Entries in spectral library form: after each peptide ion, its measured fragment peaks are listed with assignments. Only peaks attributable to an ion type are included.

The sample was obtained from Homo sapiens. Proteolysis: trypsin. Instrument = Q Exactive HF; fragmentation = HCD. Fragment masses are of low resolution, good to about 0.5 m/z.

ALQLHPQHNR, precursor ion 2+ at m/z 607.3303
[157.1,15] a2 or y1-H2O | [167.1,4] b2-H2O | [175.2,10] y1 | [185.2,12] b2 | [289.2,4] y2 | [295.1,5] b3-H2O | [313.2,28] b3 | [326.3,5] y5 2+
[394.7,13] y6 2+ or b7 2+ | [426.3,12] b4 or y3 | [451.3,4] y7 2+ | [554.3,8] y4 | [563.2,10] b5 | [598.5,8] parent-H2O 2+ | [634.3,11] y5-NH3 | [651.3,100] y5
[652.3,21] y5 isotope | [788.4,30] y6 or b7 | [901.5,18] y7 | [902.4,5] y7 isotope | [1029.6,6] y8
Assignment confidence: confident, 99%

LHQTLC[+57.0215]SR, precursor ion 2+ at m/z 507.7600
[157.1,5] y1-H2O | [175.1,10] y1 | [223.2,20] a2 | [233.1,2] b2-H2O | [234.1,26] b2-NH3 | [251.1,54] b2 | [262.1,4] y2 | [361.2,4] b3-H2O
[379.2,7] b3 | [405.1,8] y3-NH3 | [406.0,3] y3-NH3 isotope | [422.1,8] y3 | [423.1,3] y3 isotope | [451.3,45] y7 2+ | [499.2,34] parent-H2O 2+ | [535.3,9] y4
[536.2,3] y4 isotope | [636.3,43] y5 | [637.3,8] y5 isotope | [746.3,14] y6-H2O | [747.3,19] y6-NH3 | [748.3,4] y6-NH3 isotope | [764.3,100] y6 | [765.3,26] y6 isotope
[901.4,3] y7
Assignment confidence: confident, 99%

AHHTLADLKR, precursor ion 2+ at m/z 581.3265
[175.1,50] y1 | [181.1,30] a2 | [209.2,88] b2 | [303.2,23] y2 | [346.1,21] b3 | [416.3,51] y3 | [477.2,71] y8 2+ | [514.2,24] y4-NH3
[546.1,35] y9 2+ | [602.3,33] y5 | [715.4,40] y6 | [816.4,100] y7 | [817.5,36] y7 isotope | [953.5,96] y8 | [954.5,31] y8 isotope
Assignment confidence: confident, 99%

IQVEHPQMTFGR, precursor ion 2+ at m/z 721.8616
[175.1,7] y1 | [225.1,6] b2-NH3 | [242.1,27] b2 | [341.2,8] b3 | [379.2,5] y3 | [418.6,5] y7 2+ | [470.4,5] b4 | [480.3,6] y4
[487.3,9] y8 2+ | [601.4,4] y10 2+ | [607.4,5] b5 | [611.3,6] y5 | [704.4,4] b6 | [739.4,8] y6 | [819.4,5] y7-NH3 | [836.4,100] y7
[837.4,16] y7 isotope | [973.4,20] y8 | [974.4,3] y8 isotope | [1084.4,4] y9-H2O | [1102.5,18] y9 | [1201.6,22] y10 | [1202.6,4] y10 isotope
Assignment confidence: confident, 99%

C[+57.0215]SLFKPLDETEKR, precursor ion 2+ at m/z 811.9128
[175.3,33] y1 | [220.0,8] a2 | [230.1,22] b2-H2O | [248.1,17] b2 | [286.2,9] y2-NH3 | [303.3,15] y2 | [333.2,7] a3 | [343.2,42] b3-H2O
[361.1,38] b3 | [480.3,10] a4 | [494.5,7] y8 2+ | [558.3,7] y9 2+ | [662.3,16] y5 | [777.5,8] y6 | [969.4,7] y8-H2O | [987.5,100] y8
[988.5,14] y8 isotope | [1115.6,27] y9 | [1262.7,16] y10
Assignment confidence: confident, 99%

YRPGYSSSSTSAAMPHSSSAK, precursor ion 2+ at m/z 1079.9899
[303.2,45] b2-NH3 | [305.1,10] y3 | [320.2,14] b2 | [392.1,12] y4 | [479.2,41] y5 | [480.2,9] y5 isotope | [616.3,14] y6 | [637.4,9] b5
[658.3,10] b13 2+ | [695.4,11] y7-H2O | [713.3,52] y7 | [714.3,16] y7 isotope | [844.3,13] y8 | [920.4,12] y19 2+ | [1086.4,9] b10 | [1244.5,10] b12
[1315.5,37] b13 | [1316.5,14] b13 isotope | [1418.6,100] y15-NH3 or a14 | [1446.6,60] b14 | [1447.6,23] b14 isotope
Assignment confidence: confident, 99%